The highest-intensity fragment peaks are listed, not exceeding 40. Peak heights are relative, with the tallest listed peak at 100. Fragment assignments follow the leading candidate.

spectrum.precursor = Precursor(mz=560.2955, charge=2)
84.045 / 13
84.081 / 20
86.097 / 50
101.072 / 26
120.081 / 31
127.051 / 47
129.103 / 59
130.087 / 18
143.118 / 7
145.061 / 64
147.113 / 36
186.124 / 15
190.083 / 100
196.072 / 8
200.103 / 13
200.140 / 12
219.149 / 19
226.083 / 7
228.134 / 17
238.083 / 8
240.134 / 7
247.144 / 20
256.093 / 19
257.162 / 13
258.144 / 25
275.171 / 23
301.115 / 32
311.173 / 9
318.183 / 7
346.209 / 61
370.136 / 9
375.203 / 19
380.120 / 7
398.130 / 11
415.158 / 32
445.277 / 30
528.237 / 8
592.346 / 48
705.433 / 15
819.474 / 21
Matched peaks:
ion	m/z
y1	147.113
y2	275.171
y3	346.209
y4	445.277
y5	592.346
y6	705.433
y7	819.474
b2	301.115
b3	415.158
b4	528.237
y1-18	129.103
y1-17	130.087
y2-18	257.162
y2-17	258.144
b3-17	398.130
a1	145.061
int(AQ)	200.103
int(NI-28)	200.140
int(FV-28)	219.149
int(NI)	228.134
int(FV)	247.144
int(FVA)	318.183
int(NIF)	375.203
Imm-Q-17	84.045
Imm-K-17	84.081
Imm-L/I	86.097
Imm-Q	101.072
Imm-F	120.081
Sequence: [+57.0215]-DQNIFVAQK
Estimated probability: 70%
Measured neutral mass: 1118.576 Da

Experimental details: Sample: Sus scrofa domesticus. Sample details: material: decellularized heart extracellular matrix hydrogel. Digestion enzyme: trypsin. Acquisition details: instrument Q Exactive HF, fragmentation HCD.